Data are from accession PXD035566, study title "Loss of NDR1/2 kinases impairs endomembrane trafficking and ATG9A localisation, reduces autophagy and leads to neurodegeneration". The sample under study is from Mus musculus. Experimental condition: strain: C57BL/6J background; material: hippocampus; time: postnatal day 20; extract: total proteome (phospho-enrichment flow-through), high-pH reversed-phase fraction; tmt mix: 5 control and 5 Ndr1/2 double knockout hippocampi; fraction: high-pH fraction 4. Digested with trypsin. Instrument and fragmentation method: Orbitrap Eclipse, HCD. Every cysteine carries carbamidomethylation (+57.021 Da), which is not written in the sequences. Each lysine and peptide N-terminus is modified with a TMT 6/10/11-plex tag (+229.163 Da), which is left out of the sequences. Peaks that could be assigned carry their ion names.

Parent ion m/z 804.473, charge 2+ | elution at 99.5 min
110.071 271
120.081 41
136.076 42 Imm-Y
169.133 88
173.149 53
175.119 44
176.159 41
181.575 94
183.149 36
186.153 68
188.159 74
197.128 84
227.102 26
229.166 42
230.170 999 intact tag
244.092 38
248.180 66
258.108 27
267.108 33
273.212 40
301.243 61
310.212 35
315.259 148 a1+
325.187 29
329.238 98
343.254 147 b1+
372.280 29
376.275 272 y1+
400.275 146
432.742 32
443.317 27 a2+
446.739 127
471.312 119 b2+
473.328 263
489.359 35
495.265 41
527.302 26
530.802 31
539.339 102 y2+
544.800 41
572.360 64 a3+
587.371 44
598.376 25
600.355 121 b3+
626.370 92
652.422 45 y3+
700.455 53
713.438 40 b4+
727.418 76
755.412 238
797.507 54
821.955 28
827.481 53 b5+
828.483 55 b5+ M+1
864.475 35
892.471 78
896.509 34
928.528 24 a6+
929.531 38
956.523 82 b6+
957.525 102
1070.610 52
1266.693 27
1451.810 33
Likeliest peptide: IQELNEIYK
Match probability: 0.99
PTMs: only the fixed ones
Formula: C68[13C]8H124N14[15N]2O21
Calculated monoisotopic mass: 1606.9336 Da
Explained intensity: 42%
Bond coverage: 8 of 8
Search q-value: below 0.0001
Precursor neutral mass: 1606.931 Da